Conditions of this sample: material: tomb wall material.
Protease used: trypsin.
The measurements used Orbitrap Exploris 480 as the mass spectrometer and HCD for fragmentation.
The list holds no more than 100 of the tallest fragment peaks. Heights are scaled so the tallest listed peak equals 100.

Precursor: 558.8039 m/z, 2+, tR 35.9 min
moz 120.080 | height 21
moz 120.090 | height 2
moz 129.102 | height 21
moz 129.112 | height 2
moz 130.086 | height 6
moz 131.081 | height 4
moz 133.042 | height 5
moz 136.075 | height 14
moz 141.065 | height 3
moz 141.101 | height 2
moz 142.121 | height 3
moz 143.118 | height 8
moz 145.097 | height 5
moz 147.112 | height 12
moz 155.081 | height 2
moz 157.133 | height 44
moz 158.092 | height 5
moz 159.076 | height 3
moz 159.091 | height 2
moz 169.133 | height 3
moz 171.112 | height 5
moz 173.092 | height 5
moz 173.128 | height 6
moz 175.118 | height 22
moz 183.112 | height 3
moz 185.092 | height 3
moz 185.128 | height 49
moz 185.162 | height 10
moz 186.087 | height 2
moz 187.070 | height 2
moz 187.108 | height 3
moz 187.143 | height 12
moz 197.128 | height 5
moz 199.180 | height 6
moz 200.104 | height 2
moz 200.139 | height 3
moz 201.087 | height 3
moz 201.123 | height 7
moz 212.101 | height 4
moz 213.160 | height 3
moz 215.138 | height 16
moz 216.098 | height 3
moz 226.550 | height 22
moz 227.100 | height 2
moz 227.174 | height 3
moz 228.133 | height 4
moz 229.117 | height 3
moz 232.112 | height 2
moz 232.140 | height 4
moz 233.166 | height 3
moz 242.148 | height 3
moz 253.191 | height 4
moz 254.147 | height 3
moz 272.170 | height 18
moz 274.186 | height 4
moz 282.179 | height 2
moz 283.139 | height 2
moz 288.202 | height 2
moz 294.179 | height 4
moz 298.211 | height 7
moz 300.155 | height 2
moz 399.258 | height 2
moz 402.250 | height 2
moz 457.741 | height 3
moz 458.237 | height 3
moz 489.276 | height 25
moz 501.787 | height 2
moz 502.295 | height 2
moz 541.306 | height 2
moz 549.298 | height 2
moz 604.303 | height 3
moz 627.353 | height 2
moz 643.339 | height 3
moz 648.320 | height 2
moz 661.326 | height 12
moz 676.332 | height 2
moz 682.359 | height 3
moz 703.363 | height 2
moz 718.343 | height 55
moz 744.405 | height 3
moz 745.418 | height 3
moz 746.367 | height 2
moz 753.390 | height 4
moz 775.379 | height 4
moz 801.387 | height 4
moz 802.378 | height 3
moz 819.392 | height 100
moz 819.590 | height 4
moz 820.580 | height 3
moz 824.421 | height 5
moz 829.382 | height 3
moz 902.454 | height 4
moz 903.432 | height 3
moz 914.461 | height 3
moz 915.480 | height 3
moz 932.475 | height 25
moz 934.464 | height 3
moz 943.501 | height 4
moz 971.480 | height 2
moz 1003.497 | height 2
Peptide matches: {"AIITGGDSGIGR": "low", "ALITGGDSGIGR": "low"}
Fragment annotation (first sequence): {"129.112": "imm(R)", "131.081": "TG-CO internal", "141.065": "TG-H2O internal", "143.118": "GI-CO internal", "157.133": "a2", "158.092": "y1-NH3", "159.076": "TG internal", "171.112": "GI internal", "175.118": "y1", "185.128": "b2", "187.143": "IT-CO internal", "197.128": "IT-H2O internal", "199.180": "II-CO internal", "215.138": "IT internal", "216.098": "TGG internal", "227.174": "II internal", "228.133": "GIG internal", "232.140": "y2", "298.211": "b3", "399.258": "b4", "457.741": "y10-H2O²⁺", "489.276": "y5", "604.303": "y6", "661.326": "y7", "718.343": "y8", "801.387": "y9-H2O", "819.392": "y9", "914.461": "y10-H2O", "932.475": "y10"}